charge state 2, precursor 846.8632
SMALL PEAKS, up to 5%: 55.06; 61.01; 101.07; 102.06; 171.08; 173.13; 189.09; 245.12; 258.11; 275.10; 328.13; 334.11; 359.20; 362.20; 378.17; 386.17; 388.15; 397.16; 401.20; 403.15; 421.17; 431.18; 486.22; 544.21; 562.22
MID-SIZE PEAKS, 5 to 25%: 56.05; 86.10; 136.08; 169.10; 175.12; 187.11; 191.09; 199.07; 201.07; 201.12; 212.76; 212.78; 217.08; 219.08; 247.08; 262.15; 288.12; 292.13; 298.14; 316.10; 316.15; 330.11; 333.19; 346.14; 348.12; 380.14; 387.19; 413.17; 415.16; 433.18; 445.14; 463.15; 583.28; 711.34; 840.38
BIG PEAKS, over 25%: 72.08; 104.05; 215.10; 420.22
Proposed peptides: {"VDMSEYQEQYSASR": "99%"}
Mods: none
Chemical formula: C70H105N19O28S
Monoisotopic mass: 1691.7097 Da
Precursor error: +1.3 ppm
Matched intensity: 78%
Bond coverage: 11 of 13
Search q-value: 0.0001
From protein: ATP-binding subunit ClpA (ClpA) (FTRO_0050940, A0A3F3H046)
Protein's organism: Fructobacillus tropaeoli
Neutral mass: 1691.712 Da
What each peak is: 72.08: imm. V, 101.07: imm. Q, 102.06: imm. E, 104.05: imm. M, 136.08: imm. Y, 175.12: y1, 187.11: a2, 189.09: SE-28 internal, 191.09: MS-28 internal, 199.07: SE-18 internal, 201.07: MS-18 internal, 215.10: b2, 217.08: SE internal, 219.08: MS internal, 245.12: y2-17, 247.08: DM internal, 258.11: QE internal, 262.15: y2, 292.13: YQ internal, 316.10: DMS-18 internal, 328.13: b3-18, 330.11: MSE-18 internal, 333.19: y3, 334.11: DMS internal, 346.14: b3, 348.12: MSE internal, 380.14: SEY internal, 386.17: QEQ internal, 415.16: b4-18, 420.22: y4, 421.17: EYQ internal, 433.18: b4, 463.15: DMSE internal, 544.21: b5-18, 562.22: b5, 583.28: y5, 711.34: y6, 840.38: y7

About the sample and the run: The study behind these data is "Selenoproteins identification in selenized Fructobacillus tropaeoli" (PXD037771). In terms of species, the sample is from Fructobacillus tropaeoli. Sample details: strain: CRL 2034; material: cell-free extract; medium: MRSf; time: 24 h growth; extract: size-exclusion chromatography selenium peak fraction, trypsin digest. Digested with trypsin. These are HCD spectra acquired on Q Exactive HF.